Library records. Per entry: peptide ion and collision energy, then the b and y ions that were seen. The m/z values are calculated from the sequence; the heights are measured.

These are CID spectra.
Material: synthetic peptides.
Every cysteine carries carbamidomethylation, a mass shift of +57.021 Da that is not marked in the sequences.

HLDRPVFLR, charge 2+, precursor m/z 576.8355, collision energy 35
• 175.119 — 15 (y1),
• 251.150 — 21 (b2),
• 288.203 — 5 (y2),
• 310.169 — 1 (b5(2+)),
• 316.200 — 3 (y5(2+)),
• 366.177 — 22 (b3),
• 394.250 — 100 (y6(2+)),
• 433.238 — 11 (b7(2+)),
• 435.271 — 6 (y3),
• 451.764 — 13 (y7(2+)),
• 489.780 — 21 (b8(2+)),
• 508.306 — 12 (y8(2+)),
• 522.278 — 19 (b4),
• 534.340 — 28 (y4),
• 619.331 — 2 (b5),
• 631.393 — 59 (y5),
• 718.399 — 6 (b6),
• 787.494 — 36 (y6),
• 865.468 — 12 (b7),
• 902.521 — 4 (y7),
• 978.552 — 57 (b8),
• 1015.605 — 2 (y8)

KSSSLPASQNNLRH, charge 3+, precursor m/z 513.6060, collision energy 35
• 152.087 — 1 (b3(2+)),
• 156.077 — 8 (y1),
• 213.135 — 1 (y3(2+)),
• 216.134 — 1 (b2),
• 252.145 — 1 (b5(2+)),
• 270.156 — 2 (y4(2+)),
• 300.671 — 4 (b6(2+)),
• 303.166 — 1 (b3),
• 312.178 — 6 (y2),
• 327.178 — 3 (y5(2+)),
• 336.190 — 1 (b7(2+)),
• 379.706 — 3 (b8(2+)),
• 391.207 — 6 (y6(2+)),
• 425.262 — 9 (y3),
• 434.723 — 12 (y7(2+)),
• 443.735 — 1 (b9(2+)),
• 470.241 — 6 (y8(2+)),
• 500.757 — 14 (b10(2+)),
• 503.282 — 18 (b5),
• 518.768 — 9 (y9(2+)),
• 539.305 — 7 (y4),
• 557.778 — 3 (b11(2+)),
• 575.310 — 5 (y10(2+)),
• 600.335 — 4 (b6),
• 614.320 — 4 (b12(2+)),
• 618.826 — 6 (y11(2+)),
• 653.348 — 20 (y5),
• 662.342 — 24 (y12(2+)),
• 671.372 — 8 (b7),
• 692.371 — 40 (b13(2+)),
• 705.858 — 100 (y13(2+)),
• 758.404 — 2 (b8),
• 781.406 — 4 (y6),
• 868.438 — 4 (y7),
• 886.463 — 2 (b9),
• 939.476 — 1 (y8),
• 1000.506 — 1 (b10),
• 1036.528 — 7 (y9),
• 1114.549 — 1 (b11),
• 1149.612 — 1 (y10),
• 1236.644 — 1 (y11)

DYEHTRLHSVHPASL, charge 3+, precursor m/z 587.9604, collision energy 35
• 219.134 — 7 (y2),
• 273.103 — 1 (b4(2+)),
• 279.098 — 2 (b2),
• 290.171 — 1 (y3),
• 312.179 — 1 (y6(2+)),
• 387.224 — 19 (y4),
• 401.678 — 2 (b6(2+)),
• 408.140 — 1 (b3),
• 424.225 — 2 (y8(2+)),
• 458.220 — 8 (b7(2+)),
• 524.283 — 4 (y5),
• 526.749 — 10 (b8(2+)),
• 570.265 — 28 (b9(2+)),
• 609.341 — 9 (y11(2+)),
• 619.799 — 3 (b10(2+)),
• 623.351 — 1 (y6),
• 646.247 — 3 (b5),
• 677.871 — 14 (y12(2+)),
• 688.329 — 100 (b11(2+)),
• 710.383 — 5 (y7),
• 736.855 — 3 (b12(2+)),
• 742.392 — 11 (y13(2+)),
• 772.374 — 42 (b13(2+)),
• 802.348 — 2 (b6),
• 815.890 — 16 (b14(2+)),
• 823.924 — 1 (y14(2+)),
• 847.442 — 2 (y8),
• 915.432 — 4 (b7),
• 960.526 — 1 (y9),
• 1052.491 — 1 (b8),
• 1139.523 — 1 (b9),
• 1238.591 — 3 (b10),
• 1375.650 — 1 (b11)

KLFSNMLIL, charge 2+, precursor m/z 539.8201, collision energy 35
• 238.647 — 1 (b4(2+)),
• 242.186 — 4 (b2),
• 245.186 — 13 (y2),
• 358.270 — 2 (y3),
• 361.189 — 1 (b6(2+)),
• 389.255 — 3 (b3),
• 417.731 — 20 (b7(2+)),
• 474.273 — 100 (b8(2+)),
• 476.287 — 2 (b4),
• 489.311 — 1 (y4),
• 590.330 — 1 (b5),
• 603.353 — 1 (y5),
• 690.385 — 2 (y6),
• 721.370 — 5 (b6),
• 834.454 — 53 (b7),
• 837.454 — 4 (y7),
• 947.538 — 52 (b8),
• 950.538 — 1 (y8)

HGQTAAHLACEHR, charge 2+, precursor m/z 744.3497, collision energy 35
• 312.178 — 4 (y2),
• 323.146 — 17 (b3),
• 441.220 — 10 (y3),
• 495.231 — 28 (b5),
• 497.238 — 18 (y8(2+)),
• 532.756 — 4 (y9(2+)),
• 566.268 — 20 (b6),
• 601.251 — 13 (y4),
• 672.288 — 46 (y5),
• 675.820 — 42 (y12(2+)),
• 703.327 — 100 (b7),
• 785.372 — 52 (y6),
• 816.411 — 18 (b8),
• 887.448 — 4 (b9),
• 922.431 — 30 (y7),
• 993.468 — 34 (y8),
• 1064.505 — 59 (y9),
• 1165.553 — 47 (y10),
• 1176.521 — 35 (b11),
• 1293.612 — 10 (y11),
• 1313.580 — 12 (b12),
• 1350.633 — 23 (y12)

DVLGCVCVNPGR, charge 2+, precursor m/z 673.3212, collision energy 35
• 215.103 — 8 (b2),
• 232.140 — 1 (y2),
• 328.187 — 9 (b3),
• 329.193 — 60 (y3),
• 385.208 — 4 (b4),
• 401.205 — 1 (y7(2+)),
• 443.236 — 75 (y4),
• 481.221 — 4 (y8(2+)),
• 509.731 — 8 (y9(2+)),
• 542.305 — 21 (y5),
• 545.239 — 100 (b5),
• 566.273 — 99 (y10(2+)),
• 615.808 — 4 (y11(2+)),
• 644.307 — 100 (b6),
• 702.335 — 70 (y6),
• 801.404 — 55 (y7),
• 804.338 — 13 (b7),
• 903.406 — 48 (b8),
• 961.434 — 18 (y8),
• 1017.449 — 48 (b9),
• 1018.456 — 66 (y9),
• 1114.502 — 2 (b10),
• 1131.540 — 7 (y10),
• 1171.523 — 8 (b11)

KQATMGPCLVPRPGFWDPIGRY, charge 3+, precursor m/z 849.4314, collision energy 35
• 257.161 — 1 (b2),
• 303.174 — 1 (y5(2+)),
• 309.157 — 1 (b6(2+)),
• 328.198 — 1 (b3),
• 338.182 — 2 (y2),
• 395.204 — 1 (y3),
• 429.246 — 1 (b4),
• 494.241 — 1 (b9(2+)),
• 508.288 — 2 (y4),
• 527.261 — 2 (y8(2+)),
• 560.286 — 4 (b5),
• 592.302 — 1 (b11(2+)),
• 604.298 — 2 (y10(2+)),
• 605.341 — 100 (y5),
• 617.308 — 3 (b6),
• 670.352 — 3 (b12(2+)),
• 682.349 — 3 (y11(2+)),
• 714.360 — 4 (b7),
• 720.367 — 2 (y6),
• 730.875 — 21 (y12(2+)),
• 747.389 — 1 (b14(2+)),
• 780.410 — 10 (y13(2+)),
• 874.391 — 1 (b8),
• 906.447 — 1 (y7),
• 913.963 — 2 (b16(2+)),
• 916.967 — 2 (y15(2+)),
• 965.493 — 26 (y16(2+)),
• 971.477 — 100 (b17(2+)),
• 987.475 — 3 (b9),
• 994.004 — 54 (y17(2+)),
• 1053.515 — 1 (y8),
• 1059.524 — 25 (y18(2+)),
• 1076.545 — 2 (b19(2+)),
• 1086.543 — 6 (b10),
• 1105.056 — 2 (b20(2+)),
• 1110.048 — 32 (y19(2+)),
• 1110.537 — 32 (y9),
• 1145.567 — 76 (y20(2+)),
• 1183.106 — 1 (b21(2+)),
• 1183.596 — 1 (b11),
• 1207.589 — 4 (y10),
• 1209.596 — 45 (y21(2+)),
• 1339.697 — 1 (b12),
• 1363.691 — 1 (y11),
• 1436.750 — 1 (b13),
• 1460.743 — 1 (y12),
• 1559.812 — 1 (y13)

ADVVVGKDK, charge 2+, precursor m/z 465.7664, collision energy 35
• 147.113 — 6 (y1),
• 187.071 — 19 (b2),
• 224.132 — 1 (y4(2+)),
• 262.140 — 7 (y2),
• 286.140 — 37 (b3),
• 323.200 — 3 (y6(2+)),
• 335.200 — 5 (b7(2+)),
• 372.734 — 86 (y7(2+)),
• 385.208 — 32 (b4),
• 390.235 — 4 (y3),
• 392.714 — 6 (b8(2+)),
• 430.248 — 36 (y8(2+)),
• 447.256 — 100 (y4),
• 484.277 — 19 (b5),
• 541.298 — 6 (b6),
• 546.325 — 74 (y5),
• 645.393 — 61 (y6),
• 669.393 — 5 (b7),
• 744.461 — 21 (y7),
• 784.420 — 23 (b8)

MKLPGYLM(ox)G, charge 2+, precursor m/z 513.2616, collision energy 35
• 223.075 — 10 (y2),
• 260.143 — 27 (b2),
• 264.154 — 1 (b5(2+)),
• 336.159 — 20 (y3),
• 373.227 — 53 (b3),
• 402.228 — 5 (b7(2+)),
• 447.741 — 50 (y8(2+)),
• 470.280 — 34 (b4),
• 475.746 — 100 (b8(2+)),
• 499.222 — 28 (y4),
• 527.301 — 4 (b5),
• 556.244 — 8 (y5),
• 653.296 — 94 (y6),
• 690.364 — 20 (b6),
• 766.380 — 46 (y7),
• 803.448 — 22 (b7),
• 894.475 — 10 (y8),
• 950.484 — 1 (b8)

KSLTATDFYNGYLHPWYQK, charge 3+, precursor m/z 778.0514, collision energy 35
• 251.155 — 1 (b5(2+)),
• 275.171 — 2 (y2),
• 329.218 — 3 (b3),
• 359.193 — 2 (b7(2+)),
• 361.187 — 2 (y5(2+)),
• 429.716 — 12 (y6(2+)),
• 438.235 — 7 (y3),
• 486.259 — 8 (y7(2+)),
• 501.303 — 6 (b5),
• 567.790 — 5 (y8(2+)),
• 571.280 — 2 (b10(2+)),
• 596.301 — 12 (y9(2+)),
• 602.351 — 1 (b6),
• 624.314 — 9 (y4),
• 653.322 — 13 (y10(2+)),
• 681.322 — 7 (b12(2+)),
• 717.378 — 22 (b7),
• 721.367 — 100 (y5),
• 806.394 — 30 (b14(2+)),
• 808.388 — 9 (y12(2+)),
• 854.920 — 3 (b15(2+)),
• 858.426 — 26 (y6),
• 864.446 — 7 (b8),
• 865.902 — 10 (y13(2+)),
• 916.426 — 24 (y14(2+)),
• 947.960 — 9 (b16(2+)),
• 951.944 — 14 (y15(2+)),
• 971.510 — 12 (y7),
• 1002.468 — 23 (y16(2+)),
• 1027.510 — 8 (b9),
• 1029.491 — 17 (b17(2+)),
• 1059.010 — 28 (y17(2+)),
• 1093.521 — 31 (b18(2+)),
• 1134.573 — 4 (y8),
• 1141.552 — 4 (b10),
• 1191.595 — 7 (y9),
• 1198.574 — 9 (b11),
• 1305.637 — 6 (y10),
• 1361.637 — 5 (b12),
• 1474.721 — 8 (b13),
• 1611.780 — 3 (b14),
• 1730.796 — 1 (y13)

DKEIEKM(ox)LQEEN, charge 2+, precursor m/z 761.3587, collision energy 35
• 244.129 — 7 (b2),
• 262.103 — 2 (y2),
• 372.200 — 1 (b6(2+)),
• 373.172 — 13 (b3),
• 391.146 — 3 (y3),
• 445.718 — 1 (b7(2+)),
• 454.213 — 2 (y7(2+)),
• 486.256 — 17 (b4),
• 502.260 — 6 (b8(2+)),
• 519.205 — 8 (y4),
• 566.289 — 7 (b9(2+)),
• 575.276 — 3 (y9(2+)),
• 615.298 — 25 (b5),
• 630.811 — 21 (b10(2+)),
• 632.289 — 8 (y5),
• 639.798 — 12 (y10(2+)),
• 695.332 — 100 (b11(2+)),
• 703.845 — 41 (y11(2+)),
• 743.393 — 44 (b6),
• 779.324 — 4 (y6),
• 890.429 — 10 (b7),
• 907.419 — 21 (y7),
• 1003.513 — 23 (b8),
• 1036.462 — 19 (y8),
• 1131.571 — 30 (b9),
• 1149.546 — 12 (y9),
• 1260.614 — 12 (b10),
• 1278.588 — 12 (y10),
• 1389.657 — 1 (b11)

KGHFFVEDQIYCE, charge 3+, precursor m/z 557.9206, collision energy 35
• 162.095 — 1 (b3(2+)),
• 186.124 — 1 (b2),
• 308.091 — 14 (y2),
• 309.163 — 2 (b5(2+)),
• 323.183 — 1 (b3),
• 358.698 — 1 (b6(2+)),
• 423.219 — 1 (b7(2+)),
• 470.251 — 1 (b4),
• 471.154 — 9 (y3),
• 480.732 — 1 (b8(2+)),
• 544.762 — 4 (b9(2+)),
• 584.238 — 1 (y4),
• 601.304 — 20 (b10(2+)),
• 617.319 — 1 (b5),
• 682.835 — 71 (b11(2+)),
• 712.297 — 1 (y5),
• 716.388 — 1 (b6),
• 762.851 — 100 (b12(2+)),
• 772.330 — 2 (y12(2+)),
• 827.324 — 1 (y6),
• 845.430 — 1 (b7),
• 956.367 — 1 (y7),
• 960.457 — 1 (b8),
• 1055.435 — 1 (y8),
• 1088.516 — 1 (b9),
• 1201.600 — 1 (b10),
• 1202.503 — 1 (y9),
• 1364.663 — 1 (b11)

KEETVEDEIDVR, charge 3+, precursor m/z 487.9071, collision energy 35
• 175.119 — 5 (y1),
• 195.111 — 1 (y3(2+)),
• 251.653 — 11 (y4(2+)),
• 258.145 — 3 (b2),
• 274.187 — 18 (y2),
• 294.155 — 4 (b5(2+)),
• 316.174 — 4 (y5(2+)),
• 358.677 — 16 (b6(2+)),
• 373.688 — 37 (y6(2+)),
• 387.187 — 5 (b3),
• 389.214 — 100 (y3),
• 416.190 — 19 (b7(2+)),
• 438.209 — 26 (y7(2+)),
• 480.711 — 47 (b8(2+)),
• 488.235 — 1 (b4),
• 502.298 — 65 (y4),
• 537.253 — 63 (b9(2+)),
• 538.267 — 7 (y9(2+)),
• 587.304 — 49 (b5),
• 594.767 — 7 (b10(2+)),
• 602.788 — 3 (y10(2+)),
• 631.341 — 17 (y5),
• 644.301 — 5 (b11(2+)),
• 667.310 — 1 (y11(2+)),
• 716.346 — 28 (b6),
• 746.368 — 23 (y6),
• 831.373 — 7 (b7),
• 875.411 — 4 (y7),
• 960.416 — 23 (b8),
• 974.479 — 1 (y8),
• 1073.500 — 1 (b9),
• 1188.527 — 1 (b10)